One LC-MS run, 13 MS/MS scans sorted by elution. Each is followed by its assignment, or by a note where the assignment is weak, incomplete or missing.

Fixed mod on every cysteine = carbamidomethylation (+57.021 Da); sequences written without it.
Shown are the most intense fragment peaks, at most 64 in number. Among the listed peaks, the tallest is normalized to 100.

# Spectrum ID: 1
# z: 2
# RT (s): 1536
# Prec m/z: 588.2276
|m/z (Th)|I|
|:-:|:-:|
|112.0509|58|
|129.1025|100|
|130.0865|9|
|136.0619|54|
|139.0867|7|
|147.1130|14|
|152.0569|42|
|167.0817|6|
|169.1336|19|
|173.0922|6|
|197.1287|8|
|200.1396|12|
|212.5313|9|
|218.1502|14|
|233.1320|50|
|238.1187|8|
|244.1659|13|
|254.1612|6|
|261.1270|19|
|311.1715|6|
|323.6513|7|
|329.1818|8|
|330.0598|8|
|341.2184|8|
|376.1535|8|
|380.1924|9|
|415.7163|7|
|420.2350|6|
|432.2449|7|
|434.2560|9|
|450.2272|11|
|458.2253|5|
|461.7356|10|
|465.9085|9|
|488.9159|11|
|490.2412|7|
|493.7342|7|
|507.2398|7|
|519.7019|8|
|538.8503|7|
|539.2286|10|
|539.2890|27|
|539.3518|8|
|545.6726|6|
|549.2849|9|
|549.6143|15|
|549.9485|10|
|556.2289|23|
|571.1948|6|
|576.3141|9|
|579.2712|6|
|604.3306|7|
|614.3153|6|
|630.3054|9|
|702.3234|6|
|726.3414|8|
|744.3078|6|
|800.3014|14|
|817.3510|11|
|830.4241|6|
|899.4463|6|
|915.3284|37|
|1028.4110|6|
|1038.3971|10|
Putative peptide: M(+15.99)LDTQCS(+79.97)PK - 0.98
Formula: C43H75N12O20PS2
Calculated mass: 1174.4400 Da
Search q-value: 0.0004
Matched peaks: 129.1025 -> y1-H2O | 130.0865 -> y1-NH3 | 147.1130 -> y1 | 197.1287 -> b2-CH4SO | 233.1320 -> a2 | 244.1659 -> y2 | 261.1270 -> b2 | 376.1535 -> b3 | 458.2253 -> internal LDTQ | 556.2289 -> precursor-CH4SO^2 | 571.1948 -> y4 | 702.3234 -> y6-H3PO4 | 800.3014 -> y6 | 817.3510 -> y7-H3PO4 | 915.3284 -> y7 | 1028.4110 -> y8

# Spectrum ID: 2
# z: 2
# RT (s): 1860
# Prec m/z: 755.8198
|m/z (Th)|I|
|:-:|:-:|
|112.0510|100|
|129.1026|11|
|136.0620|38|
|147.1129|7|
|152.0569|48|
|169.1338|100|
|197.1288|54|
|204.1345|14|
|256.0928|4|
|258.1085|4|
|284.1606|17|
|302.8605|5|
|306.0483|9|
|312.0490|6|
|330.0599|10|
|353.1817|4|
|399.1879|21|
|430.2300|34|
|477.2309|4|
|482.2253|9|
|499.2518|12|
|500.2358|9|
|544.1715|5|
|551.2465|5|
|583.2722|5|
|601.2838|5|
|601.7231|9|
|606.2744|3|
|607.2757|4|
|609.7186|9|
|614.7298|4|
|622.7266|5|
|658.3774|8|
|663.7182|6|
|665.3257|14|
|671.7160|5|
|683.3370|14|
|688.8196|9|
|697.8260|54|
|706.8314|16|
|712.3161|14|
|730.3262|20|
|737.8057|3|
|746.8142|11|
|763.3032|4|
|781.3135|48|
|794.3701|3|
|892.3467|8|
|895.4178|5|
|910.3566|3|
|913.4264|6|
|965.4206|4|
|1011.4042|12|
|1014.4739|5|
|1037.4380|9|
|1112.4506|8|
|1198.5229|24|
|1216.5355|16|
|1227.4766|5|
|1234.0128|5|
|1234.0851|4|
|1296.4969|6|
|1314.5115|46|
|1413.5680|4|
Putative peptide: PVSDTTEPSS(+79.97)PEGK - 0.95
Formula: C59H96N15O29P
Calculated mass: 1509.6236 Da
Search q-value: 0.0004
Matched peaks: 129.1026 -> y1-H2O | 147.1129 -> y1 | 169.1338 -> a2 | 197.1288 -> b2 | 204.1345 -> y2 | 284.1606 -> b3 | 399.1879 -> b4 | 430.2300 -> y4 | 482.2253 -> b5-H2O | 499.2518 -> y5-H3PO4 | 500.2358 -> b5 | 583.2722 -> b6-H2O | 601.2838 -> b6 | 683.3370 -> y7-H3PO4 | 706.8314 -> precursor-H3PO4^2 | 712.3161 -> b7-H2O | 730.3262 -> b7 | 746.8142 -> precursor-H2O^2 | 763.3032 -> y7-H2O | 781.3135 -> y7 | 892.3467 -> y8-H2O | 910.3566 -> y8 | 913.4264 -> y9-H3PO4 | 1011.4042 -> y9 | 1014.4739 -> y10-H3PO4 | 1112.4506 -> y10 | 1216.5355 -> y12-H3PO4 | 1227.4766 -> y11 | 1296.4969 -> y12-H2O | 1314.5115 -> y12 | 1413.5680 -> y13

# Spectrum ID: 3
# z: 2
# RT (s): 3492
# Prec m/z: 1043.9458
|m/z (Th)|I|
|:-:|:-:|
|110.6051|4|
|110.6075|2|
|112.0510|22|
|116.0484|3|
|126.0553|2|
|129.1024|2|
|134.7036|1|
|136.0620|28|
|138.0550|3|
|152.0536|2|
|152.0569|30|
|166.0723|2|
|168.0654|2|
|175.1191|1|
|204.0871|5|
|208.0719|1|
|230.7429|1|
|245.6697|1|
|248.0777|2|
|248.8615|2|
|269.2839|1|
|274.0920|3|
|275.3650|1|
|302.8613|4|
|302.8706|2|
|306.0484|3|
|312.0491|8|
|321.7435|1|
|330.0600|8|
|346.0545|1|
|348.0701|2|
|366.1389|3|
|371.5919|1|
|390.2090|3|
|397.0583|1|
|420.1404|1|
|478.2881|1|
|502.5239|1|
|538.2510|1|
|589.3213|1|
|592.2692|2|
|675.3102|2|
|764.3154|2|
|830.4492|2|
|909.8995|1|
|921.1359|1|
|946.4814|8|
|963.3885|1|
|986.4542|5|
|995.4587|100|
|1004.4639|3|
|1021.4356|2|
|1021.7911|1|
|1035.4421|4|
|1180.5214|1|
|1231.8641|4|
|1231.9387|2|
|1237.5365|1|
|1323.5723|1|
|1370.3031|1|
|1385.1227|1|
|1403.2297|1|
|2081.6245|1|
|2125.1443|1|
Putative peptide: FGEAVVARPGS(+79.97)GDGDSDQSR - 0.75; else other - 0.25
Matched peaks: 175.1191 -> y1 | 390.2090 -> y3 | 592.2692 -> y5 | 764.3154 -> y7 | 830.4492 -> b8 | 1323.5723 -> b13

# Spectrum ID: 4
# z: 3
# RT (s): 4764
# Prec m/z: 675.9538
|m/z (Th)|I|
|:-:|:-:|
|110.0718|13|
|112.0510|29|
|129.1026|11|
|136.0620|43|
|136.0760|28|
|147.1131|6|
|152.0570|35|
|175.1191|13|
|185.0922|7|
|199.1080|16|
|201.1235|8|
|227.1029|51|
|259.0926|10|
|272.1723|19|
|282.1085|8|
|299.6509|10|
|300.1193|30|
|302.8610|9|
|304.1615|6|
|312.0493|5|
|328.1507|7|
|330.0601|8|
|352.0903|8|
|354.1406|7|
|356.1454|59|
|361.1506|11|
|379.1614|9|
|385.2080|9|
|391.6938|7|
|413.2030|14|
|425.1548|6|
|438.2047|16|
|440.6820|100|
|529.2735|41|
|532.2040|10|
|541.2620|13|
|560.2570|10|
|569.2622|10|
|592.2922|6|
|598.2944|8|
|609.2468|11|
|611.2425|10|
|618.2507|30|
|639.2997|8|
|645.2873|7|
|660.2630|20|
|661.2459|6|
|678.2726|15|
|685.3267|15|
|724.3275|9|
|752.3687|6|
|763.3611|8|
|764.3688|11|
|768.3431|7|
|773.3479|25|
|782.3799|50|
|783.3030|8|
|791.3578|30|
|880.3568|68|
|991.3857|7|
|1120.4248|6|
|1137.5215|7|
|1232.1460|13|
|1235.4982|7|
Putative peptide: QSYPSDLPEEPSS(+79.97)PQER - 0.98
Formula: C82H125N22O36P
Calculated mass: 2024.8364 Da
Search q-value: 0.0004
Matched peaks: 136.0760 -> Imm-Y | 175.1191 -> y1 | 185.0922 -> internal PS | 199.1080 -> internal PE-CO | 227.1029 -> internal PE | 259.0926 -> internal EE | 282.1085 -> internal PSD-H2O | 299.6509 -> y5-H3PO4^2 | 300.1193 -> internal PSD | 304.1615 -> y2 | 352.0903 -> internal PSS(+79.97) | 356.1454 -> internal PEE | 361.1506 -> b3-H2O | 379.1614 -> b3 | 391.6938 -> y7-H3PO4^2 | 413.2030 -> internal PSDL | 440.6820 -> y7^2 | 529.2735 -> y4 | 569.2622 -> y10-H3PO4^2 | 598.2944 -> y5-H3PO4 | 609.2468 -> y10-H2O^2 | 618.2507 -> y10^2 | 639.2997 -> internal PSDLPE | 660.2630 -> b6-H2O | 661.2459 -> b6-NH3 | 678.2726 -> b6 | 685.3267 -> y6-H3PO4 | 763.3611 -> a7 | 773.3479 -> b7-H2O | 782.3799 -> y7-H3PO4 | 783.3030 -> y6 | 791.3578 -> b7 | 880.3568 -> y7 | 991.3857 -> y8-H2O | 1120.4248 -> y9-H2O | 1137.5215 -> y10-H3PO4 | 1235.4982 -> y10

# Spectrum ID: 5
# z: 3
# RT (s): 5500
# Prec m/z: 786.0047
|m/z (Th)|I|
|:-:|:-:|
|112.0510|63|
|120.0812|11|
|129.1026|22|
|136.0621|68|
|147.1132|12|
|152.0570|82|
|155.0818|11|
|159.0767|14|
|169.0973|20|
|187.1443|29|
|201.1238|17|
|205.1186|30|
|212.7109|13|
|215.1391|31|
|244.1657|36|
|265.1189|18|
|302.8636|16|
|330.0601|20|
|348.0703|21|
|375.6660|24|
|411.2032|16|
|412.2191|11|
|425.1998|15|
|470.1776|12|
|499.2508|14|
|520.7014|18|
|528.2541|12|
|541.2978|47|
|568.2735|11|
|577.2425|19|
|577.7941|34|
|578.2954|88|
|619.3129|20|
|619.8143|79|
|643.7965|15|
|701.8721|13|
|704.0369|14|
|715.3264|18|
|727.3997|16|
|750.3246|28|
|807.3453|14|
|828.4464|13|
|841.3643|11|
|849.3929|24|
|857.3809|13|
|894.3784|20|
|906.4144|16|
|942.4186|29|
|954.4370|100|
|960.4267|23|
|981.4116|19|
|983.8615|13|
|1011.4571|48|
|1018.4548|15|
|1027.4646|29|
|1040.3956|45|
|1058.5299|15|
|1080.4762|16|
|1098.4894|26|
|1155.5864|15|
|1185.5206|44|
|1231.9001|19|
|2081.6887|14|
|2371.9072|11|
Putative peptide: TLS(+79.97)QSSESGTLSSGPPGHTMEVS - 0.40; else TLSQS(+79.97)SESGTLSSGPPGHTMEVS - 0.30; else TLSQSS(+79.97)ESGTLSSGPPGHTMEVS - 0.20; else TLSQSSES(+79.97)GTLSSGPPGHTMEVS - 0.10
The fragments leave the site open.
Matched peaks (top candidate): 187.1443 -> a2 | 205.1186 -> y2 | 215.1391 -> b2 | 412.2191 -> b4-H3PO4 | 499.2508 -> b5-H3PO4 | 715.3264 -> b7-H3PO4 | 857.3809 -> y8 | 954.4370 -> y9 | 960.4267 -> b10-H3PO4 | 1011.4571 -> y10 | 1027.4646 -> b21-H3PO4^2 | 1040.3956 -> b10-H2O | 1080.4762 -> y11-H2O | 1098.4894 -> y11 | 1185.5206 -> y12

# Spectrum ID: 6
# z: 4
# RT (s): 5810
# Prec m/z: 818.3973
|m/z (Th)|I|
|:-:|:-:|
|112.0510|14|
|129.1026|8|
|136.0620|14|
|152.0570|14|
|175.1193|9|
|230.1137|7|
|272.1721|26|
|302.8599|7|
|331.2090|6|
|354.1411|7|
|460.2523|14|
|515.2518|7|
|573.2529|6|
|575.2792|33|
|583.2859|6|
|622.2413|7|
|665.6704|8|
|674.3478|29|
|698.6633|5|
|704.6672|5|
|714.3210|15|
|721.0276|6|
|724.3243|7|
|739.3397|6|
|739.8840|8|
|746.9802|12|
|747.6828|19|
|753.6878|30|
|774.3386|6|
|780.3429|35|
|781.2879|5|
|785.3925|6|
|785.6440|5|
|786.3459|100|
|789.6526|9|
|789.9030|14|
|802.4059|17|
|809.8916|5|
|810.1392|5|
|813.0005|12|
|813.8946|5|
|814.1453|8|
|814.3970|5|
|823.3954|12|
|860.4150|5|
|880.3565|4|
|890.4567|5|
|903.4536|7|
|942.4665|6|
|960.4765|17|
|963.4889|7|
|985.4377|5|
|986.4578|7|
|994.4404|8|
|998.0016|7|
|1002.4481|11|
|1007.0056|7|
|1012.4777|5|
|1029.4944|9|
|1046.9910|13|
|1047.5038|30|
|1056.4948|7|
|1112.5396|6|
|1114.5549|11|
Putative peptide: GSPTRPNPPVRN(+0.98)LHQS(+79.97)GFSLSGTQVDEGVR - 0.65; else GSPTRPNPPVRNLHQ(+0.98)S(+79.97)GFSLSGTQVDEGVR - 0.15; else GSPTRPN(+0.98)PPVRNLHQS(+79.97)GFSLSGTQVDEGVR - 0.05
Matched peaks (top candidate): 175.1193 -> y1 | 331.2090 -> y3 | 460.2523 -> y4 | 515.2518 -> y10-H2O^2 | 575.2792 -> y5 | 674.3478 -> y6 | 802.4059 -> y7 | 813.8946 -> precursor-H2O^4 | 814.1453 -> precursor-NH3^4 | 814.3970 -> precursor-NH3^4 M+1 | 903.4536 -> y8 | 942.4665 -> y9-H2O | 960.4765 -> y9 | 963.4889 -> b18-H3PO4^2 | 1007.0056 -> b19-H3PO4^2 | 1012.4777 -> b18^2 | 1029.4944 -> y10-H2O | 1046.9910 -> b19-H2O^2 | 1047.5038 -> y10 | 1112.5396 -> b20^2

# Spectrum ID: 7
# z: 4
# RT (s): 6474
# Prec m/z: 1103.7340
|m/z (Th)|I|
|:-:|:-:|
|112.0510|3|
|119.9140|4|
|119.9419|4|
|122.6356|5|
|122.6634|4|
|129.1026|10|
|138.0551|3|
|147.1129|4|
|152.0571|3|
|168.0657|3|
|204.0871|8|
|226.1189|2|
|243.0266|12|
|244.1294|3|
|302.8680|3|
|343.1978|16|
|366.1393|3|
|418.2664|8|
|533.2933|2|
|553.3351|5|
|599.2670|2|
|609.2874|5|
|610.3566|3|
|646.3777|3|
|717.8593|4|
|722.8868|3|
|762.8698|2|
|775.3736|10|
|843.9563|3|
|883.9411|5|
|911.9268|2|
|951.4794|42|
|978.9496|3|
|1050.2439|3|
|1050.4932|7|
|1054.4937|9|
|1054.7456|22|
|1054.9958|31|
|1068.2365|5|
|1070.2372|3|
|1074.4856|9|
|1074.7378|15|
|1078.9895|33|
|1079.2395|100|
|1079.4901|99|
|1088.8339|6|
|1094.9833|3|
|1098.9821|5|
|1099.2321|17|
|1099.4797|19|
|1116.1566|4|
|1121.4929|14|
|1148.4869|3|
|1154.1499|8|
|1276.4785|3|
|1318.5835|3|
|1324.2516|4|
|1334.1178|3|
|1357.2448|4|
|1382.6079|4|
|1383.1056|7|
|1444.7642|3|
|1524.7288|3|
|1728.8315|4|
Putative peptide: KDVPLGPEDPKEEDGS(+79.97)FDYSDEDNKPLQGSQTS(+79.97)LDGTIK via the M+1 peak - 0.20; else KDVPLGPEDPKEEDGS(+79.97)FDYS(+79.97)DEDNKPLQGSQTSLDGTIK via the M+1 peak - 0.15; else KDVPLGPEDPKEEDGS(+79.97)FDYSDEDNKPLQGS(+79.97)QTSLDGTIK via the M+1 peak - 0.15; else KDVPLGPEDPKEEDGS(+79.97)FDYSDEDNKPLQGSQT(+79.97)SLDGTIK via the M+1 peak - 0.10; else other - 0.40
The fragments leave the site open.
Matched peaks (top candidate): 129.1026 -> y1-H2O | 147.1129 -> y1 | 226.1189 -> b2-H2O | 244.1294 -> b2 | 343.1978 -> b3 | 418.2664 -> y4 | 533.2933 -> y5 | 553.3351 -> b5 | 599.2670 -> internal PKEED | 609.2874 -> internal PLGPED | 610.3566 -> b6 | 646.3777 -> y6 | 717.8593 -> b13^2 | 762.8698 -> y14^2 | 775.3736 -> b14^2 | 883.9411 -> y16^2 | 911.9268 -> b17-H3PO4^2 | 951.4794 -> b9 | 1078.9895 -> precursor-H3PO4^4 | 1079.2395 -> precursor-H3PO4^4 M+1 | 1079.4901 -> precursor-H3PO4^4 M+2 | 1098.9821 -> precursor-H2O^4 | 1099.2321 -> precursor-NH3^4 | 1099.4797 -> precursor-NH3^4 M+1 | 1154.1499 -> y30^3 | 1382.6079 -> y25-H3PO4^2 | 1383.1056 -> y25-H3PO4^2 M+1 | 1524.7288 -> y14

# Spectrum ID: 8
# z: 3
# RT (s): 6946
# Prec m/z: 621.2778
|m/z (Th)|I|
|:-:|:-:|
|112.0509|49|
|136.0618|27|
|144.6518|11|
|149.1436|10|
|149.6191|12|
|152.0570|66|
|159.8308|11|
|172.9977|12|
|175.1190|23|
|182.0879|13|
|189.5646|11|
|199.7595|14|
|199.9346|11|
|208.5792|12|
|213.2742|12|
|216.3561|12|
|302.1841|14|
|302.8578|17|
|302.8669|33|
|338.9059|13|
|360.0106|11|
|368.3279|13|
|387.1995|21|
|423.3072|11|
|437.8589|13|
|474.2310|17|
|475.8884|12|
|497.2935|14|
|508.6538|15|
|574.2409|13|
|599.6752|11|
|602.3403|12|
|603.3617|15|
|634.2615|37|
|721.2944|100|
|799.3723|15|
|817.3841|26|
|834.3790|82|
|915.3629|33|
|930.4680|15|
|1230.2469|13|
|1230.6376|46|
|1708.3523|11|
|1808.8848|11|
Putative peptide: GPS(+79.97)PPLN(+0.98)GNILSCSPDR - 0.75; else GPS(+79.97)PPLNGN(+0.98)ILSCSPDR - 0.15
Matched peaks (top candidate): 175.1190 -> y1 | 387.1995 -> y3 | 474.2310 -> y4 | 634.2615 -> y5 | 721.2944 -> y6 | 817.3841 -> b9-H3PO4 | 834.3790 -> y7 | 915.3629 -> b9 | 930.4680 -> b10-H3PO4

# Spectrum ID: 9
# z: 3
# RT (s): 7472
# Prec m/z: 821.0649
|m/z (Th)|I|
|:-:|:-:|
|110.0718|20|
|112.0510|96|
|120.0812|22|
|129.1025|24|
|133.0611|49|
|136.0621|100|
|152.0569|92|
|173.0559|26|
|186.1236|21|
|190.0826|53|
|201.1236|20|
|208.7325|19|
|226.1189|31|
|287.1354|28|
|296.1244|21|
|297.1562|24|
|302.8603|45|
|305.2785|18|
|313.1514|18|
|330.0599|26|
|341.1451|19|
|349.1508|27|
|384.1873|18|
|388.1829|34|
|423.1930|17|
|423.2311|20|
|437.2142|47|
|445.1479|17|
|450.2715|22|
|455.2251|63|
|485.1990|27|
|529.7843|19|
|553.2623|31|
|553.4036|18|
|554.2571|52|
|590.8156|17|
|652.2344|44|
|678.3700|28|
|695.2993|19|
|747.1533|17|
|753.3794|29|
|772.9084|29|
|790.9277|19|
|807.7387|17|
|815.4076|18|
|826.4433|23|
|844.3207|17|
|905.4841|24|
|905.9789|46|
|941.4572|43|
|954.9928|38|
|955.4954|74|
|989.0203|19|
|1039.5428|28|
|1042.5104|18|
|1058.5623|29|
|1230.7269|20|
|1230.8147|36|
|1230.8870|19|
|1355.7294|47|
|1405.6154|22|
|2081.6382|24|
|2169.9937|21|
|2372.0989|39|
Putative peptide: ASAGPAPGPVVTAEGLHPSLPS(+79.97)PTGN - 0.90
Formula: C104H166N29O38P
Calculated mass: 2460.1686 Da
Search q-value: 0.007
Matched peaks: 110.0718 -> Imm-H | 133.0611 -> y1 | 173.0559 -> y2-NH3 | 190.0826 -> y2 | 226.1189 -> internal AGP | 287.1354 -> b4 | 297.1562 -> internal AGPA | 313.1514 -> internal SAGP | 384.1873 -> b5 | 388.1829 -> y4 | 437.2142 -> b6-H2O | 450.2715 -> internal PGPVV | 455.2251 -> b6 | 554.2571 -> y6-H3PO4 | 652.2344 -> y6 | 905.4841 -> b20^2 | 905.9789 -> b20^2 M+1 | 954.9928 -> y20-H3PO4^2 | 955.4954 -> y20-H3PO4^2 M+1 | 1058.5623 -> b13-H2O

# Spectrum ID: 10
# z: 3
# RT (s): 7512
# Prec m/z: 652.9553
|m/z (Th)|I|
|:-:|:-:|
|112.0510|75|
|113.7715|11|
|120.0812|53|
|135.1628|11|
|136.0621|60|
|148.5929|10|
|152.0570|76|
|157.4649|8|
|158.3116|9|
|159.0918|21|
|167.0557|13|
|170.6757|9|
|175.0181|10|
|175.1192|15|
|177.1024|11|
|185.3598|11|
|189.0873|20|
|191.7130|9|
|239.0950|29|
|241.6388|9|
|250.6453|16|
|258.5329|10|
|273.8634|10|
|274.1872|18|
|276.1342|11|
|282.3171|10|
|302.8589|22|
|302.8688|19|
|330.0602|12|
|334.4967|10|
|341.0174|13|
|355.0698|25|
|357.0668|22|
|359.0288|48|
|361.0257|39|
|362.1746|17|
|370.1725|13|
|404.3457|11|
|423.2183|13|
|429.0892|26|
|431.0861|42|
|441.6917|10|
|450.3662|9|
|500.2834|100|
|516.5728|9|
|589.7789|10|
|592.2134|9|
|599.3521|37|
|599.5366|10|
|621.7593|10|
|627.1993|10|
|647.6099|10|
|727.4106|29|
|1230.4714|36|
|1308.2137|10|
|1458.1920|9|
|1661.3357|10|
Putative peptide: TSGWDSS(+79.97)PGAGFQVPEVR - 0.65; else TSGWDS(+79.97)SPGAGFQVPEVR - 0.20
The fragments leave the site open.
Matched peaks (top candidate): 120.0812 -> Imm-F | 159.0918 -> Imm-W | 175.1192 -> y1 | 189.0873 -> b2 | 241.6388 -> y4-H2O^2 | 250.6453 -> y4^2 | 274.1872 -> y2 | 276.1342 -> internal AGF | 500.2834 -> y4 | 599.3521 -> y5 | 727.4106 -> y6

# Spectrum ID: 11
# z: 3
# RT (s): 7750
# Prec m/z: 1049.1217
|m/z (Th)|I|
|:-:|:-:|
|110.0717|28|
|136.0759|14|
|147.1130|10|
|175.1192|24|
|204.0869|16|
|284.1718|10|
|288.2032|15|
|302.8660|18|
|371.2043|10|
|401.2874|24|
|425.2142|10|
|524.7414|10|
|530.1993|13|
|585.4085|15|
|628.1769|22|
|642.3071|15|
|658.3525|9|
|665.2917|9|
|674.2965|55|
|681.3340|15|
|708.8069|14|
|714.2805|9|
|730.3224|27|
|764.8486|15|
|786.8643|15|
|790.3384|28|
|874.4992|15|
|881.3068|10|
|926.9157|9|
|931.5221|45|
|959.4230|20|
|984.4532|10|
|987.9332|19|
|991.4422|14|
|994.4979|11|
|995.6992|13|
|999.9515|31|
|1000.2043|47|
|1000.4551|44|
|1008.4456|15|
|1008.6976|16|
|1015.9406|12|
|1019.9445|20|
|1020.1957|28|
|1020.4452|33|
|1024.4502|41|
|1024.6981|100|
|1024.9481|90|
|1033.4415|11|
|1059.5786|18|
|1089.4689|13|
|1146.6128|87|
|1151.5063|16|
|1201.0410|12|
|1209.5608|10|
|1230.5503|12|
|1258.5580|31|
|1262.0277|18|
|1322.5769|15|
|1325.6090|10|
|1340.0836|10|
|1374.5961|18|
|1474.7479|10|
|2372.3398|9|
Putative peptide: QNS(+79.97)LNDEGCQSDLEDNVSQGSSDALLLR via the M+1 peak - 0.85; else other - 0.15
Formula: C121H199N38O56PS
Calculated mass: 3143.3350 Da
Matched peaks: 175.1192 -> y1 | 288.2032 -> y2 | 401.2874 -> y3 | 425.2142 -> b4-H3PO4 | 585.4085 -> y5 | 874.4992 -> y8 | 881.3068 -> b7 | 931.5221 -> y9 | 1059.5786 -> y10 | 1146.6128 -> y11 | 1474.7479 -> y14

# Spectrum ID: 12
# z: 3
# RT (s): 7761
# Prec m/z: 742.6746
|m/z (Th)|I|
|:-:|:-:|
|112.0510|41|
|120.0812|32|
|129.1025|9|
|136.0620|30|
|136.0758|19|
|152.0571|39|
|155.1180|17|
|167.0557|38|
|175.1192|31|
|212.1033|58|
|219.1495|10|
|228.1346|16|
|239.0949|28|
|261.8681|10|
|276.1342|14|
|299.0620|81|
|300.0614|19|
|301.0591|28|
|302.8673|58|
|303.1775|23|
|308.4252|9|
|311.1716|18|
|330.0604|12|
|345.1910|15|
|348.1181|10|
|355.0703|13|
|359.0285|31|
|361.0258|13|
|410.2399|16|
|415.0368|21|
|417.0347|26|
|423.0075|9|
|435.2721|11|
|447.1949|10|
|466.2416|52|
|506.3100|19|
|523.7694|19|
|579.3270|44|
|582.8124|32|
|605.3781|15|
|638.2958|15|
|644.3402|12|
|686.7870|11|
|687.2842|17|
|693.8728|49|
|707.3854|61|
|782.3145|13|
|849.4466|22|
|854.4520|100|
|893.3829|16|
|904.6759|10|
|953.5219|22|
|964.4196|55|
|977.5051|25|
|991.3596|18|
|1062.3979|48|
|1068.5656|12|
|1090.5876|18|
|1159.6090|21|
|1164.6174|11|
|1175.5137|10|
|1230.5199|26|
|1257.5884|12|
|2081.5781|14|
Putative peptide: S(+79.97)LPSHMEEAPNVFQLYQR - 0.70; else SLPS(+79.97)HMEEAPNVFQLYQR - 0.25
The fragments leave the site open.
Matched peaks (top candidate): 120.0812 -> Imm-F | 136.0758 -> Imm-Y | 175.1192 -> y1 | 303.1775 -> y2 | 311.1716 -> internal PNV | 447.1949 -> b8-H3PO4^2 | 466.2416 -> y3 | 579.3270 -> y4 | 582.8124 -> y9^2 | 686.7870 -> b12^2 | 687.2842 -> b12^2 M+1 | 707.3854 -> y5 | 854.4520 -> y6 | 893.3829 -> b8-H3PO4 | 953.5219 -> y7 | 964.4196 -> b9-H3PO4 | 991.3596 -> b8 | 1062.3979 -> b9 | 1164.6174 -> y9 | 1175.5137 -> b11-H3PO4

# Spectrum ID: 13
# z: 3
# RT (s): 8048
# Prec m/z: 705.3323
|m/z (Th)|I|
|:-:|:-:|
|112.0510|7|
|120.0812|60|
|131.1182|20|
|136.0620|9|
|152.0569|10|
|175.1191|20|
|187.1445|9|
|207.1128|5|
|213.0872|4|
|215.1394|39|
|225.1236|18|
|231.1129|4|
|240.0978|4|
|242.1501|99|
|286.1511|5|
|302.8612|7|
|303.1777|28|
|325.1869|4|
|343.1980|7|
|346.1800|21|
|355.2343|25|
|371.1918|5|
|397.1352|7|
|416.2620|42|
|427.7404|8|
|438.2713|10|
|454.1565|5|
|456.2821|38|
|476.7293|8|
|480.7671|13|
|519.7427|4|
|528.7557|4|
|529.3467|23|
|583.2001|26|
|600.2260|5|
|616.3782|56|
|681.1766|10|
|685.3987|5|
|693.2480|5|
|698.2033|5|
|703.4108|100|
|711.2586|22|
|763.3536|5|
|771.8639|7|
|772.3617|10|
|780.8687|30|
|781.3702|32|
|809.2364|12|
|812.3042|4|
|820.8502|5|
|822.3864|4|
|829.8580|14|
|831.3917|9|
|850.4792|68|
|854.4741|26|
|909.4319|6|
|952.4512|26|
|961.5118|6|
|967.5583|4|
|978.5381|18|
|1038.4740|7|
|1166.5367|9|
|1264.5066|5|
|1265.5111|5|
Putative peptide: LQITPDS(+79.97)N(+0.98)GEQFSSLIQR - 0.90
Formula: C87H141N24O35P
Calculated mass: 2112.9729 Da
Matched peaks: 120.0812 -> Imm-F | 175.1191 -> y1 | 187.1445 -> internal IT-CO | 213.0872 -> internal PD | 215.1394 -> internal IT | 225.1236 -> b2-NH3 | 242.1501 -> b2 | 286.1511 -> y2-NH3 | 303.1777 -> y2 | 325.1869 -> internal QIT-H2O | 343.1980 -> internal QIT | 355.2343 -> b3 | 416.2620 -> y3 | 438.2713 -> b4-H2O | 456.2821 -> b4 | 480.7671 -> y8-H2O^2 | 529.3467 -> y4 | 616.3782 -> y5 | 681.1766 -> internal PDS(+79.97)N(+0.98)GE | 685.3987 -> y6-H2O | 703.4108 -> y6 | 780.8687 -> y14-H3PO4^2 | 781.3702 -> y14-H3PO4^2 M+1 | 820.8502 -> y14-H2O^2 | 829.8580 -> y14^2 | 831.3917 -> y15-H3PO4^2 | 850.4792 -> y7 | 909.4319 -> b9-H3PO4 | 961.5118 -> y8-NH3 | 978.5381 -> y8 | 1038.4740 -> b10-H3PO4 | 1166.5367 -> b11-H3PO4 | 1264.5066 -> b11 | 1265.5111 -> b11 M+1

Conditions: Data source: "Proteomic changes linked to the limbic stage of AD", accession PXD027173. Biological source: Homo sapiens. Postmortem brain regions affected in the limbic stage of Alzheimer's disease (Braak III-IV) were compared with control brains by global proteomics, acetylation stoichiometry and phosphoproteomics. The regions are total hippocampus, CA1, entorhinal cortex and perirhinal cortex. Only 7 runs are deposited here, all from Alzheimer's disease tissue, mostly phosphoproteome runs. Conditions of this sample: material: brain tissue, entorhinal cortex; clinical group: Alzheimer's disease (Braak stage III-IV); extract: Fe(III)-IMAC phosphopeptide enrichment. Enzyme: trypsin. The peptide ions were fragmented by HCD; the mass spectrometer was Q Exactive HF.